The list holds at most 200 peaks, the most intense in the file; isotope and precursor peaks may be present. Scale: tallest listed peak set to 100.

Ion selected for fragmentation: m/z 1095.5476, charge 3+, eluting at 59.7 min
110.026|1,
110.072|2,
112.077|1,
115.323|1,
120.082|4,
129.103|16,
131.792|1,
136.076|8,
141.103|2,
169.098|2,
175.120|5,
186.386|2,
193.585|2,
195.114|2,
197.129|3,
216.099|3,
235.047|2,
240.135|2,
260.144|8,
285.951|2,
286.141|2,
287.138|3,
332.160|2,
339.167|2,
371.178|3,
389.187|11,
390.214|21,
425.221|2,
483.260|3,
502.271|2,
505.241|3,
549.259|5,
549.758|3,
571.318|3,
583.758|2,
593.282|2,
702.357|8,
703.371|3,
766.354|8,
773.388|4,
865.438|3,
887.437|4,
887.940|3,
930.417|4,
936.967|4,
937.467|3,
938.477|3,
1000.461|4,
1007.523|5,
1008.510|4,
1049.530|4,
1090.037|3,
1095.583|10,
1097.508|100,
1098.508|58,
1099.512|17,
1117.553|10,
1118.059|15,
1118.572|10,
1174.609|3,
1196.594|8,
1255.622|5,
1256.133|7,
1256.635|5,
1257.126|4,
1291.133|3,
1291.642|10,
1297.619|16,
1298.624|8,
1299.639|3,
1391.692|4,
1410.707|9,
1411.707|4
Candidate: M[+15.9949]KETAENYLGHTAKNAVITVPAYFNDSQR - 80%; MKETAENYLGH[+15.9949]TAKNAVITVPAYFNDSQR - 10%
From protein: Stress-70 protein, mitochondrial (HSPA9, P38646) | Position in protein: 174-202 | Taxon: Homo sapiens
Fragment annotation (first sequence): imm H = 110.072, imm F = 120.082, imm Y = 136.076, internal PA-CO = 141.103, internal PA = 169.098, y1 = 175.120, internal VP = 197.129, internal SQ = 216.099, y3 = 390.214, y4 = 505.241, y9^2+ = 549.259, y9^2+ iso1 = 549.758, y6 = 766.354, y8 = 1000.461, y9 = 1097.508, y9 iso1 = 1098.508, y9 iso2 = 1099.512, y10 = 1196.594, y11 = 1297.619, y11 iso1 = 1298.624, y12 = 1410.707, y12 iso1 = 1411.707

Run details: Sampled organism(s): Homo sapiens. Protease: trypsin. Fragment ions were generated by HCD.